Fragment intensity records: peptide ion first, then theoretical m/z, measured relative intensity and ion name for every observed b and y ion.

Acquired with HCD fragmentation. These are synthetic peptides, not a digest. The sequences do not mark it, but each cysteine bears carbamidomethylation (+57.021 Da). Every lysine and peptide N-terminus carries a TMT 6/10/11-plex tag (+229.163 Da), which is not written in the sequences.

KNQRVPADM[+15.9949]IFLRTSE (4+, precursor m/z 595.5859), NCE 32
	1012.513=5 y8
	865.478=7 y7
	814.471=5 b10^2
	757.929=7 b9^2
	752.394=25 y6
	684.412=16 b8^2
	626.898=2 b7^2
	605.325=16 y5
	592.339=11 b11^3
	543.317=7 b10^3
	505.622=18 b9^3
	493.319=4 b4^2
	492.241=4 y4
	456.610=100 b8^3
	329.215=5 b4^3
	294.218=4 b1^2
	235.092=4 y2
	148.060=7 y1

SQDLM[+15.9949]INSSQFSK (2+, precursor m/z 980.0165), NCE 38
	1349.657=2 b10
	1286.661=2 y9
	1139.626=9 y8
	1047.534=1 b7
	1026.542=15 y7
	933.491=3 b6
	912.499=15 y6
	825.467=13 y5
	820.407=7 b5
	738.435=10 y4
	673.372=29 b4
	610.376=22 y3
	560.288=100 b3
	463.308=31 y2
	445.261=17 b2
	376.276=62 y1
	317.202=20 b1

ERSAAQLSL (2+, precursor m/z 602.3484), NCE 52
	872.479=15 b6
	845.484=17 y8
	744.420=51 b5
	689.383=8 y7
	673.383=25 b4
	602.346=11 b3
	515.314=15 b2
	436.743=38 b6^2
	423.246=68 y8^2
	372.714=32 b5^2
	359.213=100 b1
	337.195=39 b4^2
	332.218=4 y3
	219.134=61 y2
	132.102=89 y1

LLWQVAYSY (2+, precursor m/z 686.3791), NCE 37
	1103.645=3 b7
	940.582=41 b6
	869.545=41 b5
	770.476=100 b4
	642.418=36 b3
	456.338=36 b2
	343.254=12 b1
	269.113=22 y2
	182.081=20 y1

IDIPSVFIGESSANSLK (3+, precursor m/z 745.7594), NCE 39
	1171.692=7 b9
	1121.600=17 y9
	1114.671=11 b8
	1001.587=59 b7
	935.536=18 y7
	854.518=100 b6
	848.504=22 y6
	761.472=24 y5
	755.450=41 b5
	690.435=45 y4
	576.392=37 y3
	571.365=55 b3
	489.360=34 y2
	458.281=44 b2
	376.276=80 y1
	343.254=12 b1

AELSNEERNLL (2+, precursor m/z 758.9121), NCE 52
	1087.574=1 y9
	1002.494=2 b7
	974.490=1 y8
	873.452=6 b6
	744.409=19 b5
	644.373=5 y5
	630.366=23 b4
	543.334=35 b3
	515.330=20 y4
	430.250=100 b2
	301.207=48 b1
	245.186=3 y2
	132.102=3 y1

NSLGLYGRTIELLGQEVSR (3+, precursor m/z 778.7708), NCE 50
	1244.684=8 y11
	1143.637=7 y10
	1090.621=5 b8
	1030.553=12 y9
	952.534=3 y17^2
	934.520=9 b7
	901.510=15 y8
	877.498=14 b6
	858.996=2 b14^2
	830.485=2 b13^2
	788.426=15 y7
	773.943=6 b12^2
	717.401=33 b11^2
	714.435=50 b5
	675.342=18 y6
	652.880=5 b10^2
	618.321=3 y5
	601.351=100 b4
	596.338=5 b9^2
	545.814=7 b8^2
	544.329=28 b3
	490.262=7 y4
	431.245=54 b2
	361.219=24 y3
	262.151=16 y2
	175.119=64 y1

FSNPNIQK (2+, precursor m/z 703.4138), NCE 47
	1030.552=2 b7
	1029.589=2 y7
	942.557=2 y6
	902.493=4 b6
	828.514=22 y5
	789.409=31 b5
	731.461=7 y4
	675.366=11 b4
	617.418=20 y3
	578.314=74 b3
	504.334=49 y2
	464.271=74 b2
	377.239=100 b1
	376.276=79 y1

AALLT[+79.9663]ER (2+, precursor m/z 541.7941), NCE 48
	598.413=12 b4
	485.328=75 b3
	372.244=100 b2
	304.162=17 y2
	301.207=42 b1
	175.119=86 y1

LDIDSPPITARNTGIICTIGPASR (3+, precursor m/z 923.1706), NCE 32
	1155.615=17 y22^2
	1041.560=100 y20^2
	998.044=17 y19^2
	773.424=17 b5
	686.392=67 b4
	458.281=33 b2
	343.254=17 b1

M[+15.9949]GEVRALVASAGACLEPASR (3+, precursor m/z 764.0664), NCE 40
	1472.753=9 y15
	1401.715=8 y14
	1288.631=14 y13
	1189.563=31 y12
	1118.526=24 y11
	1031.494=17 y10
	960.457=24 y9
	957.497=29 y19^2
	928.986=5 y18^2
	903.435=7 y8
	866.458=3 b15^2
	864.465=32 y17^2
	832.398=14 y7
	814.930=2 y16^2
	809.916=5 b14^2
	729.900=4 b13^2
	694.382=7 b12^2
	672.367=11 y6
	665.871=1 b11^2
	630.353=2 b10^2
	586.837=1 b9^2
	563.270=5 b3
	559.283=11 y5
	551.318=2 b8^2
	501.784=1 b7^2
	430.241=100 y4
	409.723=3 b5^2
	333.188=3 y3
	262.151=6 y2
	175.119=45 y1

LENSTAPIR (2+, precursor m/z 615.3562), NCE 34
	1055.593=17 b8
	942.509=5 b7
	887.458=24 y8
	845.457=58 b6
	774.419=28 b5
	758.416=24 y7
	673.372=12 b4
	644.373=10 y6
	586.340=14 b3
	557.341=8 y5
	472.297=29 b2
	456.293=11 y4
	385.256=19 y3
	343.254=35 b1
	288.203=2 y2
	175.119=100 y1